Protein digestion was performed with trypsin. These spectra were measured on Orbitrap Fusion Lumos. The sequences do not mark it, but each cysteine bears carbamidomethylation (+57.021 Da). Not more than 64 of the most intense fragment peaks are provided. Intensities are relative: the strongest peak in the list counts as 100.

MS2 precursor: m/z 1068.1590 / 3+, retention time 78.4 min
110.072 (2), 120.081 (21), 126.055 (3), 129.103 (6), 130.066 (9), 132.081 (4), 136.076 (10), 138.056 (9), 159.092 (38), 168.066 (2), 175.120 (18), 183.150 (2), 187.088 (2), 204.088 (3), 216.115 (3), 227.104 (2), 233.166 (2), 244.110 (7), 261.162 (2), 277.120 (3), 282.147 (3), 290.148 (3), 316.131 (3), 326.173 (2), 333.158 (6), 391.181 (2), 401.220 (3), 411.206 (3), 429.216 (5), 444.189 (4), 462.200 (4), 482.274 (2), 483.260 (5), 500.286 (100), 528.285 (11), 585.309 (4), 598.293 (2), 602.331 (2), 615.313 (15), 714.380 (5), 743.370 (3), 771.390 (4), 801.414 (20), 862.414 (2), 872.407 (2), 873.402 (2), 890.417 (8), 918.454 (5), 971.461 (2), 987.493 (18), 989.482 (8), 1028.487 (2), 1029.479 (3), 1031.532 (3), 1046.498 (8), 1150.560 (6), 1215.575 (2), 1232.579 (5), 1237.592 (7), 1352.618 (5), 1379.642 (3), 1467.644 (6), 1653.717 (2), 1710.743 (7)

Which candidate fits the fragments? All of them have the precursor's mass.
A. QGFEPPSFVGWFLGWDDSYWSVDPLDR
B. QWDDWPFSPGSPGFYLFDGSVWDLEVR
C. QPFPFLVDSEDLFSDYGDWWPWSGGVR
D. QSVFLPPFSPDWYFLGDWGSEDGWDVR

Choice A, QGFEPPSFVGWFLGWDDSYWSVDPLDR. Number of matched b and y ions: 20 for A, 1 for B, 2 for C and 1 for D.

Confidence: firm, 99%
Identified fragments: Imm-F (120.081) | Imm-Y (136.076) | Imm-W (159.092) | y1 (175.120) | internal GW-CO (216.115) | internal EP (227.104) | internal FL-CO (233.166) | internal GW (244.110) | internal FL (261.162) | internal FE (277.120) | internal PPS (282.147) | y2 (290.148) | b3-NH3 (316.131) | internal DPL (326.173) | b3 (333.158) | internal GWF (391.181) | internal PPSF (429.216) | b4-H2O (444.189) | b4 (462.200) | y4-H2O (482.274) | y4-NH3 (483.260) | y4 (500.286) | internal PPSFV (528.285) | internal PPSFVG (585.309) | y5 (615.313) | y6 (714.380) | y7 (801.414) | a8 (862.414) | b8 (890.417) | b9-H2O (971.461) | y8 (987.493) | b9 (989.482) | b10-H2O (1028.487) | b10-NH3 (1029.479) | b10 (1046.498) | y9 (1150.560) | b11 (1232.579) | y10 (1237.592) | y11 (1352.618) | b12 (1379.642) | y12 (1467.644) | y13 (1653.717) | y14 (1710.743)